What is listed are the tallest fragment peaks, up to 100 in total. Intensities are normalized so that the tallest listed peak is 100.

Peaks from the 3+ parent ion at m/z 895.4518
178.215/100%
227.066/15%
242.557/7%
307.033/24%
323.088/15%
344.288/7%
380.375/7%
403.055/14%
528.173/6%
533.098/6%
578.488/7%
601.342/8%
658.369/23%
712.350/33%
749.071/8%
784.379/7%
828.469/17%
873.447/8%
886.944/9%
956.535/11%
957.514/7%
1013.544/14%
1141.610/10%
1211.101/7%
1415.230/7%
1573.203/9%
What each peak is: 601.34 [y4+], 658.37 [y5+], 828.47 [y7+], 956.54 [y9+], 1013.54 [y10+], 1141.61 [y12+], 784.38 [y16++]
Sequence: YTPAYAHLVTPAEEGAGGAGLGPSK(gg)R [probable, 90%]
PTMs: a diglycine remnant of ubiquitin on K25; Elemental formula: C118H182N34O38; Matched intensity: 23%; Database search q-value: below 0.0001; Neutral mass: 2683.334 Da

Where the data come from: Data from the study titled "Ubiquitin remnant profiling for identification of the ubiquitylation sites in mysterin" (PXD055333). Species of origin: Homo sapiens. Recorded for this sample: strain: HEK293T; material: cells; genotype: mysterin wild type overexpression; extract: K-ε-GG ubiquitin remnant peptide enrichment. The digestion used trypsin. Acquisition details: instrument Orbitrap Fusion Lumos, fragmentation HCD.